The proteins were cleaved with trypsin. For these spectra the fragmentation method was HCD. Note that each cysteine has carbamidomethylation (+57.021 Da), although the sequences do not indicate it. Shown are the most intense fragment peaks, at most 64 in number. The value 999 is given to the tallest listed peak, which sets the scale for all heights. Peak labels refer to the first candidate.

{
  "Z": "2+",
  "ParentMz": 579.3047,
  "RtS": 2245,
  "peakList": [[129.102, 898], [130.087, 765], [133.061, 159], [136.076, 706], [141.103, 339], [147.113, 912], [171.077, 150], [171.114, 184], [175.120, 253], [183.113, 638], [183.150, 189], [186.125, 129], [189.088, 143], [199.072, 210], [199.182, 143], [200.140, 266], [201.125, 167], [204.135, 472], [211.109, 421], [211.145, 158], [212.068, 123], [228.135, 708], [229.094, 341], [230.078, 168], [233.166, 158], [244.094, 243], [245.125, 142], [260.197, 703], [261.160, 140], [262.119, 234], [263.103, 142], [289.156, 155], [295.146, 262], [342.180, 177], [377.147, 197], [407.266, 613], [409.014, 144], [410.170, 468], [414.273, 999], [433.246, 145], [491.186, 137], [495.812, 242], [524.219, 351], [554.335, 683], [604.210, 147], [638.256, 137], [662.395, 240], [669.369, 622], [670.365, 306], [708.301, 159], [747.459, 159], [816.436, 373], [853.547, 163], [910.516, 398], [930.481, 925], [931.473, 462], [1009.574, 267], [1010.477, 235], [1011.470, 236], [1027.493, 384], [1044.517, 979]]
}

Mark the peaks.
147.113 [y1]; 260.197 [y2]; 407.266 [y3]; 554.335 [y4]; 669.369 [y5]; 816.436 [y6]; 930.481 [y7]; 1044.517 [y8]; 228.135 [b2]; 342.180 [b3]; 129.102 [y1-H2O]; 130.087 [y1-NH3]; 1027.493 [y8-NH3]; 211.109 [b2-NH3]; 200.140 [a2]; 229.094 [NN internal]; 233.166 [FL-CO internal]; 261.160 [FL internal]; 262.119 [NF internal]; 263.103 [FD internal]; 295.146 [FF internal]; 377.147 [NFD internal]; 410.170 [FDF internal]; 524.219 [NFDF internal]

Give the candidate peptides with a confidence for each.
INNFDFFLK
Conf.: 0.99

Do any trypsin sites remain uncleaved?
Zero missed sites.

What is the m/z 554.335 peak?
The peak at m/z 554.335 comes from y4, that is, the last 4 residues (FFLK), charge 1+.

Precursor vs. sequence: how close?
A theoretical m/z of 579.3031 puts the error at +2.7 ppm.